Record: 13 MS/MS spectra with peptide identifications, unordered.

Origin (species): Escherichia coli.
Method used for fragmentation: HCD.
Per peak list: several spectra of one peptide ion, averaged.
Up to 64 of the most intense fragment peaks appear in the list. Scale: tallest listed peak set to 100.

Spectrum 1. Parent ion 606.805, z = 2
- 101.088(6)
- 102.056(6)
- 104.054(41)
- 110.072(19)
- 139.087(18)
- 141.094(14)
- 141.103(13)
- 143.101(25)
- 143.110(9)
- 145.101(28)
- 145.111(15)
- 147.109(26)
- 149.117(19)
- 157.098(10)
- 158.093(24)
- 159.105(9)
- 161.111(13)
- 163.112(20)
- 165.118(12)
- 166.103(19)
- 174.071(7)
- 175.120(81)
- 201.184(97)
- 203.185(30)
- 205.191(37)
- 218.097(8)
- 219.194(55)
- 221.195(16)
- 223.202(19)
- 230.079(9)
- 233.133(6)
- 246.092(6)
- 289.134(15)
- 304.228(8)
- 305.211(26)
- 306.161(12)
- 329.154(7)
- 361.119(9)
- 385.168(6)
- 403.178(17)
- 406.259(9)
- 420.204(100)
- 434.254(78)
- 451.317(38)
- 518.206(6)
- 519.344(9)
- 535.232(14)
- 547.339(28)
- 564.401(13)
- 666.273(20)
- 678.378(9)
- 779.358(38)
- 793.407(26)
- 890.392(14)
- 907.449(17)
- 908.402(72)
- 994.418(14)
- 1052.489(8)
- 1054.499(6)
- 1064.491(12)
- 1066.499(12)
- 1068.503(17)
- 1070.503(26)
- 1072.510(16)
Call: [iTRAQ8plex]-ELMDNMR
Confidence in the match: almost certain
Formula: C42[13C]7H85N14[15N]O16S2
Organism: Escherichia coli
Fragment assignments: 175.120 -> y1, 306.161 -> y2, 420.204 -> y3, 535.232 -> y4, 666.273 -> y5, 779.358 -> y6, 434.254 -> b1, 547.339 -> b2, 678.378 -> b3, 793.407 -> b4, 907.449 -> b5, 158.093 -> y1-NH3, 289.134 -> y2-NH3, 403.178 -> y3-NH3, 518.206 -> y4-NH3, 406.259 -> a1, 519.344 -> a2, 361.119 -> int. MDN, 102.056 -> imm. E, 104.054 -> imm. M, 305.211 -> whole tag

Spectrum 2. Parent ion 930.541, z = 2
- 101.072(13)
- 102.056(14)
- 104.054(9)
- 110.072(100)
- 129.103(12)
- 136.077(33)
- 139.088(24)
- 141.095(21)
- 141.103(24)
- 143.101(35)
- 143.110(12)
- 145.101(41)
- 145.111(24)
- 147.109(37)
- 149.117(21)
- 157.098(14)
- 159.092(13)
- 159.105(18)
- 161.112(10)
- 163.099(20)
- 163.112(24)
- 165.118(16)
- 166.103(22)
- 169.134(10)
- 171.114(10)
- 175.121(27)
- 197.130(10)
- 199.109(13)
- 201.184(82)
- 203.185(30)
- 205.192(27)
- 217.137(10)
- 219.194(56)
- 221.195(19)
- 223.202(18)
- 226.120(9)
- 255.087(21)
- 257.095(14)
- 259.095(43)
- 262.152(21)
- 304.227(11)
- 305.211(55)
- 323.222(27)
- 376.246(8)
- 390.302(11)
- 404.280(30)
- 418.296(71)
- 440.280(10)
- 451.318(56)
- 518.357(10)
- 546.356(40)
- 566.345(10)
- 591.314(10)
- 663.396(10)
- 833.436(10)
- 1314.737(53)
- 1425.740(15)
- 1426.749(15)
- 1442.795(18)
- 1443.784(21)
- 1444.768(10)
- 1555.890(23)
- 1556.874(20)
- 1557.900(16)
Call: [iTRAQ8plex]-IQPGTLILEVTESR
Confidence in the match: highly likely
Formula: C75[13C]7H142N21[15N]O26
Organism: Escherichia coli
Fragment assignments: 175.121 -> y1, 262.152 -> y2, 591.314 -> y5, 833.436 -> y7, 1314.737 -> y12, 1442.795 -> y13, 418.296 -> b1, 546.356 -> b2, 390.302 -> a1, 518.357 -> a2, 101.072 -> imm. Q, 102.056 -> imm. E, 305.211 -> whole tag, 1443.784 -> y13 iso1, 1444.768 -> y13 iso2

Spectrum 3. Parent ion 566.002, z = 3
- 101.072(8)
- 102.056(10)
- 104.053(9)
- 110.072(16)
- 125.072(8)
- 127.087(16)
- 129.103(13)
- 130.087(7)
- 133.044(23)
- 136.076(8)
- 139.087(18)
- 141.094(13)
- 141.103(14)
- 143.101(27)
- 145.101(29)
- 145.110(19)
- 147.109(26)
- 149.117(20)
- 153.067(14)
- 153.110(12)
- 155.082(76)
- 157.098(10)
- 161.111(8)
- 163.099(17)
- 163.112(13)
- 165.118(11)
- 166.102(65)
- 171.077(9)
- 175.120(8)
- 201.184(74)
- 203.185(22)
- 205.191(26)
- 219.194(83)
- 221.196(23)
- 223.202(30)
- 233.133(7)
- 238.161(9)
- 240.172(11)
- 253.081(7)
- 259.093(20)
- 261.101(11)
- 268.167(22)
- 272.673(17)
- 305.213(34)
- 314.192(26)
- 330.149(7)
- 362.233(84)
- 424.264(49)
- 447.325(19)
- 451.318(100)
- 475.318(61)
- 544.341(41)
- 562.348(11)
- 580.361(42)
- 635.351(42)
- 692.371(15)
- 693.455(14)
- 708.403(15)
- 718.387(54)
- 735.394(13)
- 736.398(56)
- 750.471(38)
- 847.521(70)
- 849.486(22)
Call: [iTRAQ8plex]-GLC[Carbamidomethyl]TLPGLEK[iTRAQ8plex]
Confidence in the match: almost certain
Formula: C61[13C]14H130N18[15N]2O21S
Organism: Escherichia coli
Fragment assignments: 451.318 -> y1, 580.361 -> y2, 693.455 -> y3, 750.471 -> y4, 847.521 -> y5, 424.264 -> y5^2, 362.233 -> b1, 475.318 -> b2, 635.351 -> b3, 736.398 -> b4, 849.486 -> b5, 562.348 -> y2-H2O, 718.387 -> b4-H2O, 447.325 -> a2, 708.403 -> a4, 268.167 -> int. LPG, 102.056 -> imm. E, 133.044 -> imm. C(cam), 305.213 -> whole tag

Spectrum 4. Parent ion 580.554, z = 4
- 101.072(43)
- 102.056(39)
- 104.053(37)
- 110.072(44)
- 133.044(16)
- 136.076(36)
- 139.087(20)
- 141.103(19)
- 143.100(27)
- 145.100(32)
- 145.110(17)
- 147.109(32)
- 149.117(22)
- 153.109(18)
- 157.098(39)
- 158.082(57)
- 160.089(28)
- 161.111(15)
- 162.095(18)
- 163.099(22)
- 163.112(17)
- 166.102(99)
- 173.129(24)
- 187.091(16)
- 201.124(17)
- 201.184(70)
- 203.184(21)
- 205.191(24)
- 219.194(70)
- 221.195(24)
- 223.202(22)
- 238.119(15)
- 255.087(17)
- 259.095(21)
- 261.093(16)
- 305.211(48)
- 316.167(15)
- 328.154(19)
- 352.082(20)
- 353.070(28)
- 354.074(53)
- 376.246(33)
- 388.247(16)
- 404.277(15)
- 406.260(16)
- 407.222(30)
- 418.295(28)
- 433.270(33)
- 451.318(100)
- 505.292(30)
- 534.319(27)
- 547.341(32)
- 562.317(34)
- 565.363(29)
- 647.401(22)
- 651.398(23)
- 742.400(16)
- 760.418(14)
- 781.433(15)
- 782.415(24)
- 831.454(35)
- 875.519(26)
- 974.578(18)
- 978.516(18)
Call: [iTRAQ8plex]-AEGPTAFVSIMEGC[Carbamidomethyl]NK[iTRAQ8plex]
Confidence in the match: almost certain
Formula: C86[13C]14H163N25[15N]2O31S2
Organism: Escherichia coli
Fragment assignments: 451.318 -> y1, 565.363 -> y2, 782.415 -> y4, 376.246 -> b1, 505.292 -> b2, 562.317 -> b3, 760.418 -> b5, 831.454 -> b6, 978.516 -> b7, 742.400 -> b5-H2O, 534.319 -> a3, 102.056 -> imm. E, 104.053 -> imm. M, 133.044 -> imm. C(cam), 305.211 -> whole tag

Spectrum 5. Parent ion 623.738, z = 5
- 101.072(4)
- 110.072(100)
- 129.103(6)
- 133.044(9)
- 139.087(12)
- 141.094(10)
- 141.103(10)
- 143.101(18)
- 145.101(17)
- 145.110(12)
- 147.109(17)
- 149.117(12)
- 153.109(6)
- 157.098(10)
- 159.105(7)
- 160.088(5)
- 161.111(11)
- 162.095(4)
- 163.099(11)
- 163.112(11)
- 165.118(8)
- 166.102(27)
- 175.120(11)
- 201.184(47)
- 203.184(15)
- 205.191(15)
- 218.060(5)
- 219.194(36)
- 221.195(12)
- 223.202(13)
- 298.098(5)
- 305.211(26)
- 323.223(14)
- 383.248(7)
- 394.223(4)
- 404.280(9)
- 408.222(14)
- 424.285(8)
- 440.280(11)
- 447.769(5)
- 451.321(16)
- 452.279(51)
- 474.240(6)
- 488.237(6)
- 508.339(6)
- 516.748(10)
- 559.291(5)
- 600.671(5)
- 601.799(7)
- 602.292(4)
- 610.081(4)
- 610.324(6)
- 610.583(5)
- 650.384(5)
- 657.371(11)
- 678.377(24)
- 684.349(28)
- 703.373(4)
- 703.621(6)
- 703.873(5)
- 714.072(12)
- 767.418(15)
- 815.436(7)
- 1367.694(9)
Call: [iTRAQ8plex]-FPEHC[Carbamidomethyl]GIGIK[iTRAQ8plex]PC[Carbamidomethyl]SEEGTK[iTRAQ8plex]R
Confidence in the match: almost certain
Formula: C114[13C]21H220N37[15N]3O39S2
Organism: Escherichia coli
Fragment assignments: 175.120 -> y1, 383.248 -> y4^2, 447.769 -> y5^2, 1367.694 -> y9, 684.349 -> y9^2, 600.671 -> y10^3, 657.371 -> y12^3, 714.072 -> y14^3, 767.418 -> y15^3, 452.279 -> b1, 678.377 -> b3, 815.436 -> b4, 408.222 -> b4^2, 488.237 -> b5^2, 516.748 -> b6^2, 601.799 -> b8^2, 424.285 -> a1, 650.384 -> a3, 110.072 -> imm. H, 133.044 -> imm. C(cam), 305.211 -> whole tag, 602.292 -> b8^2 iso1

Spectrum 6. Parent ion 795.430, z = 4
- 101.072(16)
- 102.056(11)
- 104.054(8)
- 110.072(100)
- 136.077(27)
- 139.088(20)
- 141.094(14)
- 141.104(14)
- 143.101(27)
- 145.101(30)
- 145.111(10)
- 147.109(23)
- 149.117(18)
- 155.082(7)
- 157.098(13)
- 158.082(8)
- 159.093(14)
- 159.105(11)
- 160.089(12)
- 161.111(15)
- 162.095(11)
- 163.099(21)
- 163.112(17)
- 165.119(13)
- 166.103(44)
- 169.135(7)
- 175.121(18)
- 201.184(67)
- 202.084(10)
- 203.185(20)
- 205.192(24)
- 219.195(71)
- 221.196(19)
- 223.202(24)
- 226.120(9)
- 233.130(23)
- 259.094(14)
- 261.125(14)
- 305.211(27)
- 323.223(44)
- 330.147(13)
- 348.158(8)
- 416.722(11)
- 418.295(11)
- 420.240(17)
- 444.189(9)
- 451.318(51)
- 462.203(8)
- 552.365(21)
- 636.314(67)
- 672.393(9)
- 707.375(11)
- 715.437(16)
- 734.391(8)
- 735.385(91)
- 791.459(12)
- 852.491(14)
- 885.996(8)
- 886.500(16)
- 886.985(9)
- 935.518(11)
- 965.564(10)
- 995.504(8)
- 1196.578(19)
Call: [iTRAQ8plex]-DTDVPYSNIVALNEHAAVLHYTK[iTRAQ8plex]
Confidence in the match: almost certain
Formula: C129[13C]14H224N36[15N]2O43
Organism: Escherichia coli
Fragment assignments: 451.318 -> y1, 552.365 -> y2, 715.437 -> y3, 852.491 -> y4, 965.564 -> y5, 672.393 -> y9^2, 885.996 -> y13^2, 935.518 -> y14^2, 420.240 -> b1, 636.314 -> b3, 735.385 -> b4, 995.504 -> b6, 1196.578 -> b8, 330.147 -> int. PYS-H2O, 348.158 -> int. PYS, 462.203 -> int. PYSN, 102.056 -> imm. E, 110.072 -> imm. H, 136.077 -> imm. Y, 305.211 -> whole tag, 886.500 -> y13^2 iso1

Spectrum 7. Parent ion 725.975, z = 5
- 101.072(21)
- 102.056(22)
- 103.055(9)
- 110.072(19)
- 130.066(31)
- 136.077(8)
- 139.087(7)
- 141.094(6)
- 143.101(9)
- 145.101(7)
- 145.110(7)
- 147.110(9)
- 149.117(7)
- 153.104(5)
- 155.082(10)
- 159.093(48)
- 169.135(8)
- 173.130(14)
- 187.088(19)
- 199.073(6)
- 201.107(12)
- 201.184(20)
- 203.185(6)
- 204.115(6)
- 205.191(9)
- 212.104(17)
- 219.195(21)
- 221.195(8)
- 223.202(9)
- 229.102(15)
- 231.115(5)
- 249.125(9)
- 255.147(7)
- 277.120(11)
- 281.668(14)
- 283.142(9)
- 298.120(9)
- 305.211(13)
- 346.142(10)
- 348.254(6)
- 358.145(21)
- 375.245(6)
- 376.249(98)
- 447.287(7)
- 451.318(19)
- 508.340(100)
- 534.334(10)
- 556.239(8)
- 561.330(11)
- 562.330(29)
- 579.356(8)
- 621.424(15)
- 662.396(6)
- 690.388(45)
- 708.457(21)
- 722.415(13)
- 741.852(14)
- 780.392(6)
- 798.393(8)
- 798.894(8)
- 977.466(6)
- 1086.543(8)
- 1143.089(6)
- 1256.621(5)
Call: [iTRAQ8plex]-AWQPGGAGTDFLTEAHLDLPMEFESIGK[iTRAQ8plex]
Confidence in the match: highly likely
Formula: C150[13C]14H249N39[15N]2O49S
Organism: Escherichia coli
Fragment assignments: 451.318 -> y1, 508.340 -> y2, 621.424 -> y3, 708.457 -> y4, 376.249 -> b1, 562.330 -> b2, 690.388 -> b3, 1086.543 -> b18^2, 1143.089 -> b19^2, 348.254 -> a1, 534.334 -> a2, 662.396 -> a3, 155.082 -> int. PG, 201.107 -> int. PM-CO, 212.104 -> int. PGG, 229.102 -> int. PM, 249.125 -> int. EF-CO, 277.120 -> int. EF, 283.142 -> int. QPG, 358.145 -> int. PME, 101.072 -> imm. Q, 102.056 -> imm. E, 110.072 -> imm. H, 159.093 -> imm. W, 305.211 -> whole tag

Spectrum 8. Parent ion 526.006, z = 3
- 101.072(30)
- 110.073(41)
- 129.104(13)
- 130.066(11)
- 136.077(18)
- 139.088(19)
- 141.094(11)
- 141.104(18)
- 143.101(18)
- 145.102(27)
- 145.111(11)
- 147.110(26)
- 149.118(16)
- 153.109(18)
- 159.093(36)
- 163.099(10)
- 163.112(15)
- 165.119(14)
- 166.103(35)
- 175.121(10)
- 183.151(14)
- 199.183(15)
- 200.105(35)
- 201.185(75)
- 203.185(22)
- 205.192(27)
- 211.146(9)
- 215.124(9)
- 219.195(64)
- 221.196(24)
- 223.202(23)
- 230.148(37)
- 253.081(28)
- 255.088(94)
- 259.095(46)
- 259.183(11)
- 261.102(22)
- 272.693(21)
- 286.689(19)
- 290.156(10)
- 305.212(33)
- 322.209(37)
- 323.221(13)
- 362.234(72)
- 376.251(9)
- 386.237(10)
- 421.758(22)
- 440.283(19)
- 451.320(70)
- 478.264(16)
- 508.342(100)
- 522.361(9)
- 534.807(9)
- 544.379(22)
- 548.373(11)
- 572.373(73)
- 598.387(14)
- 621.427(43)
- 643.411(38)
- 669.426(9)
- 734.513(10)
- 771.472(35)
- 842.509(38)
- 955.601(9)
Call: [iTRAQ8plex]-GPIAQALIGK[iTRAQ8plex]
Confidence in the match: almost certain
Formula: C58[13C]14H126N18[15N]2O18
Organism: Escherichia coli
Fragment assignments: 451.320 -> y1, 508.342 -> y2, 621.427 -> y3, 734.513 -> y4, 362.234 -> b1, 572.373 -> b3, 643.411 -> b4, 771.472 -> b5, 842.509 -> b6, 955.601 -> b7, 544.379 -> a3, 101.072 -> imm. Q, 305.212 -> whole tag

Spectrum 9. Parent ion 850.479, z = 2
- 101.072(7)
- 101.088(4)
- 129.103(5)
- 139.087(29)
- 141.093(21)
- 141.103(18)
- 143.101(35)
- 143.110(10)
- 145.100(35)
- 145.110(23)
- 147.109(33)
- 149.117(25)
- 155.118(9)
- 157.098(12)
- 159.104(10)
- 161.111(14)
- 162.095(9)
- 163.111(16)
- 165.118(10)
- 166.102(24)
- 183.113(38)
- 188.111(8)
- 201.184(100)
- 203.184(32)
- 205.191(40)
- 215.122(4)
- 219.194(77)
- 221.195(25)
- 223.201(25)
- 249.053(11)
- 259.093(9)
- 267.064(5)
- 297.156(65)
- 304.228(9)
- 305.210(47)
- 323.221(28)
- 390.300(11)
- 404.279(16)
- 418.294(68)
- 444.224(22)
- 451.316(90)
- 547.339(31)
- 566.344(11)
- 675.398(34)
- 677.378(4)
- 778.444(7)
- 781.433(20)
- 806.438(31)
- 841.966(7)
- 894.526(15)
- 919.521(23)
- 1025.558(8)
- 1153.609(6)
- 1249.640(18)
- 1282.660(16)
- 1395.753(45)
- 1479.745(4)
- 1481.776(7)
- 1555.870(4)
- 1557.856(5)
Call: [iTRAQ8plex]-IEQMLSQDK[iTRAQ8plex]
Confidence in the match: almost certain
Formula: C59[13C]14H126N18[15N]2O23S
Organism: Escherichia coli
Fragment assignments: 451.316 -> y1, 566.344 -> y2, 781.433 -> y4, 894.526 -> y5, 1025.558 -> y6, 1153.609 -> y7, 1282.660 -> y8, 418.294 -> b1, 547.339 -> b2, 675.398 -> b3, 806.438 -> b4, 919.521 -> b5, 1249.640 -> b8, 677.378 -> y3-NH3, 390.300 -> a1, 778.444 -> a4, 841.966 -> precursor-NH3^2, 101.072 -> imm. Q, 305.210 -> whole tag

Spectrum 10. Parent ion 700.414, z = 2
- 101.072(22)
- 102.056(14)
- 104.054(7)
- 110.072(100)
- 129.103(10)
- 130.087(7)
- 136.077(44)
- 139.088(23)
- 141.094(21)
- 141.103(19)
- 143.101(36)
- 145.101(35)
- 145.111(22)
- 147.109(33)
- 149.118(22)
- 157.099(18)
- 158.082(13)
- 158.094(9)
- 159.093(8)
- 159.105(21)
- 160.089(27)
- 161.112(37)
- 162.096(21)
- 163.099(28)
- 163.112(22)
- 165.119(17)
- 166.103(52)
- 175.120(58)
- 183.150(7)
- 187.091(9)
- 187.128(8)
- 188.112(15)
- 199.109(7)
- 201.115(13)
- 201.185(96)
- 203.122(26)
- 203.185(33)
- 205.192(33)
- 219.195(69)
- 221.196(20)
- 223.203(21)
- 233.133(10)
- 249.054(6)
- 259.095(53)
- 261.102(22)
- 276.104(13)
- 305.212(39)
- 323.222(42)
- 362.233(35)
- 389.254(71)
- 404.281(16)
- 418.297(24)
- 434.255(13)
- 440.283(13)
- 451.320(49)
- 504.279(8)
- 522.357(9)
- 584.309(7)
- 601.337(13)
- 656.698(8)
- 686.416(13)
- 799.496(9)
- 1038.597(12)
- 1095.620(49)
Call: [iTRAQ8plex]-GPLNLPN[Deamidated]LTR
Confidence in the match: highly likely
Formula: C55[13C]7H106N17[15N]O18
Organism: Escherichia coli
Fragment assignments: 175.120 -> y1, 389.254 -> y3, 504.279 -> y4, 601.337 -> y5, 1038.597 -> y9, 362.233 -> b1, 686.416 -> b4, 799.496 -> b5, 158.094 -> y1-NH3, 584.309 -> y5-NH3, 305.212 -> whole tag

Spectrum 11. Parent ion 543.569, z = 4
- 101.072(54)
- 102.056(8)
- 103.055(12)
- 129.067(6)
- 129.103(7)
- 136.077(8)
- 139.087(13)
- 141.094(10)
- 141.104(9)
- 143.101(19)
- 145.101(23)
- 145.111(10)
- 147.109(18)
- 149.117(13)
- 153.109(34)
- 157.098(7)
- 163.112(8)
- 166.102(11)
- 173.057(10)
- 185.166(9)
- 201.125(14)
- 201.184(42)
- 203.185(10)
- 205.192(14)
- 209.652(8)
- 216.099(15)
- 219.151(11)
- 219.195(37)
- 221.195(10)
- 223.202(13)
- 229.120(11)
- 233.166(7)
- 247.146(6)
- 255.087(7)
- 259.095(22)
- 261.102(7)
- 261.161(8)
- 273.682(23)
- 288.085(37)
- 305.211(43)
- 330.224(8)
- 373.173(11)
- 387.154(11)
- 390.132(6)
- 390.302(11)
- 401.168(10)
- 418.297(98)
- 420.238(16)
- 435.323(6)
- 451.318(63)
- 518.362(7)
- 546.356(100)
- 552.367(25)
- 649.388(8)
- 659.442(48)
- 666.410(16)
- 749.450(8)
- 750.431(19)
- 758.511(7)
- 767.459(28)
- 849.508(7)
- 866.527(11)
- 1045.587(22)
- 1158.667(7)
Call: [iTRAQ8plex]-IQLVGDDLFVTNTK[iTRAQ8plex]
Confidence in the match: almost certain
Formula: C84[13C]14H163N23[15N]2O29
Organism: Escherichia coli
Fragment assignments: 451.318 -> y1, 552.367 -> y2, 666.410 -> y3, 767.459 -> y4, 866.527 -> y5, 418.297 -> b1, 546.356 -> b2, 659.442 -> b3, 758.511 -> b4, 1045.587 -> b7, 1158.667 -> b8, 649.388 -> y3-NH3, 749.450 -> y4-H2O, 750.431 -> y4-NH3, 849.508 -> y5-NH3, 390.302 -> a1, 518.362 -> a2, 129.103 -> int. VG-CO, 157.098 -> int. VG, 173.057 -> int. GD, 201.125 -> int. VT, 216.099 -> int. TN, 219.151 -> int. FV-CO, 229.120 -> int. DL, 233.166 -> int. LF-CO, 247.146 -> int. FV, 261.161 -> int. LF, 288.085 -> int. GDD, 387.154 -> int. VGDD, 401.168 -> int. GDDL, 101.072 -> imm. Q, 305.211 -> whole tag

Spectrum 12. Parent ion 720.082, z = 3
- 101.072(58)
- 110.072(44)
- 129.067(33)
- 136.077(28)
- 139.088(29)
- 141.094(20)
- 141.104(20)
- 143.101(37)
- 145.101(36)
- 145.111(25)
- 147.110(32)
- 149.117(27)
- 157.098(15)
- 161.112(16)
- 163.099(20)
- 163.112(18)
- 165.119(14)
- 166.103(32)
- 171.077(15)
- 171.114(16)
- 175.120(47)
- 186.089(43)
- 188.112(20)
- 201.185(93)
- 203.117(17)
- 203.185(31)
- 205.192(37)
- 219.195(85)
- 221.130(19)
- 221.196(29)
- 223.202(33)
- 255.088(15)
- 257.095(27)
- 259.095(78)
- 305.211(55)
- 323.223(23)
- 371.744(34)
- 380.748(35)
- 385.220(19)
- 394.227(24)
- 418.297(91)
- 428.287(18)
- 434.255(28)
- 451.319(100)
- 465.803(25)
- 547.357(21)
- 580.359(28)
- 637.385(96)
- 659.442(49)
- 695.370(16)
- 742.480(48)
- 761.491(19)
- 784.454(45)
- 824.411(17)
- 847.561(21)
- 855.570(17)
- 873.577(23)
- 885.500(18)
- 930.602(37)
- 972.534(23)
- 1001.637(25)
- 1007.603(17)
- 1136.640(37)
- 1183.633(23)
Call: [iTRAQ8plex]-IQLTIGAGQSTFGEK[iTRAQ8plex]
Confidence in the match: almost certain
Formula: C82[13C]14H160N24[15N]2O29
Fragment assignments: 451.319 -> y1, 580.359 -> y2, 637.385 -> y3, 784.454 -> y4, 885.500 -> y5, 972.534 -> y6, 418.297 -> b1, 659.442 -> b3, 873.577 -> b5, 930.602 -> b6, 1001.637 -> b7, 434.255 -> y5-H2O^2, 742.480 -> b4-H2O, 855.570 -> b5-H2O, 186.089 -> int. GAG, 101.072 -> imm. Q, 305.211 -> whole tag

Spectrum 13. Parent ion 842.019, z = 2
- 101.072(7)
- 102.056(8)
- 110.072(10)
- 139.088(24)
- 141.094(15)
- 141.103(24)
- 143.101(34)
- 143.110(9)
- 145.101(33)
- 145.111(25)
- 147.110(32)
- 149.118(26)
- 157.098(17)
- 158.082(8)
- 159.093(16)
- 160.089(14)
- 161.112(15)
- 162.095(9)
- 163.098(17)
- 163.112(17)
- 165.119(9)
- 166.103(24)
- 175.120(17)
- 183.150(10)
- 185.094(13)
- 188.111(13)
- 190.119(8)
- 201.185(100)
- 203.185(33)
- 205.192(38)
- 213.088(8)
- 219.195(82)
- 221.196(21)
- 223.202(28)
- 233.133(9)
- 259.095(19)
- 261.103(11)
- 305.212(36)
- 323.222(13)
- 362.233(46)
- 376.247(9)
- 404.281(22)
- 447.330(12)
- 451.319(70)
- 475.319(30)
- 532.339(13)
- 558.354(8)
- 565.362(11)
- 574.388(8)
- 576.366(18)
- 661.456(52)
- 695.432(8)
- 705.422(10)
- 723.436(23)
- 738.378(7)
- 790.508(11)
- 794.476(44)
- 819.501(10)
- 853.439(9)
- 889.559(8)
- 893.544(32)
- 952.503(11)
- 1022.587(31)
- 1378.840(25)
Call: [iTRAQ8plex]-GLTFAVEPIK[iTRAQ8plex]
Confidence in the match: almost certain
Formula: C65[13C]14H131N17[15N]2O20
Organism: Escherichia coli
Fragment assignments: 451.319 -> y1, 661.456 -> y3, 790.508 -> y4, 889.559 -> y5, 362.233 -> b1, 475.319 -> b2, 576.366 -> b3, 723.436 -> b4, 794.476 -> b5, 893.544 -> b6, 1022.587 -> b7, 558.354 -> b3-H2O, 705.422 -> b4-H2O, 447.330 -> a2, 695.432 -> a4, 102.056 -> imm. E, 305.212 -> whole tag